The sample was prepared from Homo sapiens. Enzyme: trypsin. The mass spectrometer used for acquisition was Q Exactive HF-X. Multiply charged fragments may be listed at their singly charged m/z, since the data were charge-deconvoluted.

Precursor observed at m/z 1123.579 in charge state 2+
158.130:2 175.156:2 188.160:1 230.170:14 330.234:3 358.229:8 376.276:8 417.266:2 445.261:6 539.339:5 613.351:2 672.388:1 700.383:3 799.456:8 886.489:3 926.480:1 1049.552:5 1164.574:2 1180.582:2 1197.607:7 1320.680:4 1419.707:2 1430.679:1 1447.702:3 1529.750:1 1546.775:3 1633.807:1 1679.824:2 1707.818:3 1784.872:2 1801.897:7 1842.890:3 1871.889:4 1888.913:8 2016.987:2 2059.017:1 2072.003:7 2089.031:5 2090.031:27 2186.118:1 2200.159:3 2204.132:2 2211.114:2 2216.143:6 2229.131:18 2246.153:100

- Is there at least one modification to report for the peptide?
  Yes, it has a TMT 6/10/11-plex tag on the N-terminus and a TMT 6/10/11-plex tag on K15.

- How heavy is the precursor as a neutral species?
  With 1.00728 as the proton mass, (m/z − 1.00728) × 2 = 2245.143 Da.

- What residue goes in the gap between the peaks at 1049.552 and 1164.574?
  The observed gap, 115.022, agrees with the residue mass of aspartate (D), 115.027.

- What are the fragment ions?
  376.276 [y1] | 539.339 [y2] | 799.456 [y4] | 886.489 [y5] | 1049.552 [y6] | 1164.574 [y7] | 1320.680 [y8] | 1546.775 [y10] | 1633.807 [y11] | 1801.897 [y13] | 1888.913 [y14] | 358.229 [b1] | 445.261 [b2] | 613.351 [b4] | 700.383 [b5] | 926.480 [b7] | 1197.607 [b9] | 1447.702 [b11] | 1707.818 [b13] | 1529.750 [y10-NH3] | 1784.872 [y13-NH3] | 1871.889 [y14-NH3] | 1180.582 [b9-NH3] | 1430.679 [b11-NH3] | 330.234 [a1] | 417.266 [a2] | 672.388 [a5] | 1419.707 [a11] | 1679.824 [a13] | 2246.153 [precursor] | 230.170 [whole tag]

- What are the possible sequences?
    (+229.16)-QSPASPERDYSPYYK(+229.16)	99%

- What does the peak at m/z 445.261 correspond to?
  Ion: b2. m/z: 445.261. Corresponds to the first 2 residues (QS), charge 1+.

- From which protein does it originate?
  Keratin, type I cytoskeletal 13 (KRT13, P13646), residues 143 to 157.